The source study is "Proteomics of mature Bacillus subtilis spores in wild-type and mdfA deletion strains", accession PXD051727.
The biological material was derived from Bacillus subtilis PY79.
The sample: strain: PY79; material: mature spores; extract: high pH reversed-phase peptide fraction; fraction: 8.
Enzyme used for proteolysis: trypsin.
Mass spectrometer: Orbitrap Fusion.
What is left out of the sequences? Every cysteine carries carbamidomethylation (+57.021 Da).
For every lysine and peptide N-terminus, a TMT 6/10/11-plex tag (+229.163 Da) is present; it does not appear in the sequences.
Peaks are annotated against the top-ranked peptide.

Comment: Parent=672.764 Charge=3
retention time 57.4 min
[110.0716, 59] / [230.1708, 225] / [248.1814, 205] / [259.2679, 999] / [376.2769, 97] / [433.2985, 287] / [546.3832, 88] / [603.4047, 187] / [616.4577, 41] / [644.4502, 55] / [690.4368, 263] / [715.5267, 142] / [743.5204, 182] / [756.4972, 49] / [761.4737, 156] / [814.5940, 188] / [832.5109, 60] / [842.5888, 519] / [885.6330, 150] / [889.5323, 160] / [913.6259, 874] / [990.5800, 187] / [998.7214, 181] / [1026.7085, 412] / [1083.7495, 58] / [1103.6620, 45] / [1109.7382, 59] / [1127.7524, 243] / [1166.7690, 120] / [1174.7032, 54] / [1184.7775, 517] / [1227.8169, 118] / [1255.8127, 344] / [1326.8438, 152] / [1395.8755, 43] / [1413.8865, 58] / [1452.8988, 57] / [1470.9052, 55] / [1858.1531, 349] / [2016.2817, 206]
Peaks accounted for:
* 376.2769 = y1 +K
* 433.2985 = y2 +G
* 546.3832 = y3 +L
* 603.4047 = y4 +G
* 690.4368 = y5 +S
* 761.4737 = y6 +A
* 832.5109 = y7 +A
* 889.5323 = y8 +G
* 990.5800 = y9 +T
* 1103.6620 = y10 +I
* 1174.7032 = y11 +A
* 644.4502 = b2 +GK
* 743.5204 = b3 +V
* 842.5888 = b4 +V
* 913.6259 = b5 +A
* 1026.7085 = b6 +I
* 1127.7524 = b7 +T
* 1184.7775 = b8 +G
* 1255.8127 = b9 +A
* 1326.8438 = b10 +A
* 1413.8865 = b11 +S
* 1470.9052 = b12 +G
* 1109.7382 = b7-H2O
* 1166.7690 = b8-H2O
* 1395.8755 = b11-H2O
* 1452.8988 = b12-H2O
* 616.4577 = a2
* 715.5267 = a3
* 814.5940 = a4
* 885.6330 = a5
* 998.7214 = a6
* 1227.8169 = a9
* 2016.2817 = parent
* 230.1708 = intact tag
Shortlist:
1) GKVVAITGAASGLGK - 99%
Theoretical neutral mass: 2015.2711 Da; Share of listed intensity explained: 79%; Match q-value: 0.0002; Protein match: Glucose 1-dehydrogenase (gdh, P12310); Location: 7-21; Protein's organism: Bacillus subtilis; Observed mass: 2015.270 Da; Order taken from the database: G1-K2